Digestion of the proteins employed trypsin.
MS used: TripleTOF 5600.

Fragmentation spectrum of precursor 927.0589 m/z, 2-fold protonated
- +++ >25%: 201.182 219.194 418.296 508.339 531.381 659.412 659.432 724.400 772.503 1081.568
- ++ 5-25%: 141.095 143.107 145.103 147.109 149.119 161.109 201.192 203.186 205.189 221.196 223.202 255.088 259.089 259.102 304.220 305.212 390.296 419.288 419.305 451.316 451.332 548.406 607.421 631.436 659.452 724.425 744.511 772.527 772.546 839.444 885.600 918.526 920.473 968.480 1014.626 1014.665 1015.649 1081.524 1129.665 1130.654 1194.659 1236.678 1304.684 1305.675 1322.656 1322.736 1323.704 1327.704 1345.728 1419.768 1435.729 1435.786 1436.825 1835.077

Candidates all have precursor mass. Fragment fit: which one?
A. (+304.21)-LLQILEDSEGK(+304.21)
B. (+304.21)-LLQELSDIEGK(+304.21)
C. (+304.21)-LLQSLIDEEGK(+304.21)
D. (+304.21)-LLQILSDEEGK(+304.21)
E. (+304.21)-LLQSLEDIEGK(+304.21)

Choice A, (+304.21)-LLQILEDSEGK(+304.21).

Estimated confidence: 99%
Peak labels: 451.32 is y1, 508.34 is y2, 724.43 is y4, 839.44 is y5, 968.48 is y6, 1081.57 is y7, 1194.66 is y8, 1322.74 is y9, 1435.79 is y10, 418.30 is b1, 531.38 is b2, 659.43 is b3, 772.53 is b4, 885.60 is b5, 1014.67 is b6, 1129.67 is b7, 1345.73 is b9, 1304.68 is y9-18, 1305.68 is y9-17, 390.30 is a1, 631.44 is a3, 918.53 is precursor-17^2+, 305.21 is intact tag